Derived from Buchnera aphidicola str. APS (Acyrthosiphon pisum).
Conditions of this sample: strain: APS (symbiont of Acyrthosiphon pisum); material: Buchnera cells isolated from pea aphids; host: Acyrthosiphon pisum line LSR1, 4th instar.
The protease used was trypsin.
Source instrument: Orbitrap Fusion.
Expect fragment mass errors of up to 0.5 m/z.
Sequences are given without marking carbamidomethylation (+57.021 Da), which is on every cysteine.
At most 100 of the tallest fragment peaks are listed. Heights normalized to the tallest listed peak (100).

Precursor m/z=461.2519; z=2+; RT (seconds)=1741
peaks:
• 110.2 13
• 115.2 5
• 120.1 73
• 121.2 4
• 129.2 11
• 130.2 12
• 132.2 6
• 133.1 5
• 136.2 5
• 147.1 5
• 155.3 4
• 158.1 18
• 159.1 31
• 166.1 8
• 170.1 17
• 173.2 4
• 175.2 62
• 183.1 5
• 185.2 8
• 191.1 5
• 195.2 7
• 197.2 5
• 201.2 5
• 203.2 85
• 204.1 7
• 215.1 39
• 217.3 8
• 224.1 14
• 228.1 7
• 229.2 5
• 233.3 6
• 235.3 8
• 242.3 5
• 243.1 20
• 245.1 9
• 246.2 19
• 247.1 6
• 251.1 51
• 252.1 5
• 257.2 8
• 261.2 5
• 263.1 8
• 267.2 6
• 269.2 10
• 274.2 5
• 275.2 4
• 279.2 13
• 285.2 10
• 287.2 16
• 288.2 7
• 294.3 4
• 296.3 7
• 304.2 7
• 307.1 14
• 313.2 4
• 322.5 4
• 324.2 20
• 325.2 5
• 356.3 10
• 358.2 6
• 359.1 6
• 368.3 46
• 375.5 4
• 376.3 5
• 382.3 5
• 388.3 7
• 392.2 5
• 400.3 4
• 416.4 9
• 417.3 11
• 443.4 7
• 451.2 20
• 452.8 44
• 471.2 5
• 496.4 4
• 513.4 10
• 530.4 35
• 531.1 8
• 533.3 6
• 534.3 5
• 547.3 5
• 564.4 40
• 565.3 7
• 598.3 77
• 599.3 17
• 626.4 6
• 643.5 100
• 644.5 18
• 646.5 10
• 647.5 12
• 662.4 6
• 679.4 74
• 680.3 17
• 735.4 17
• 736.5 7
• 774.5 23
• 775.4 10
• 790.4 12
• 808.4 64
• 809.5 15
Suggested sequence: FMLNQIR
P(correct): 98%
Also possible: none
Formula: C41H68N12O10S
Precursor error: -1.0 ppm
Intensity explained: 23%
Bonds covered: 5 of 6
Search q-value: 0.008
Protein: Flagellar biosynthetic protein FliP (fliP, P57184)
Protein positions: 271-277
Observed mass: 920.489 Da
Stretches of unproven order: Q5-I6
Fragment assignments:
y1 +R	175.2
y3 +QI	416.4
y4 +N	530.4
y5 +L	643.5
y6 +M	774.5
b2 +FM	279.2
b3 +L	392.2
y1-NH3	158.1
y5-NH3	626.4
b2-H2O	261.2
a2	251.1
y5 isotope	644.5
y6 isotope	775.4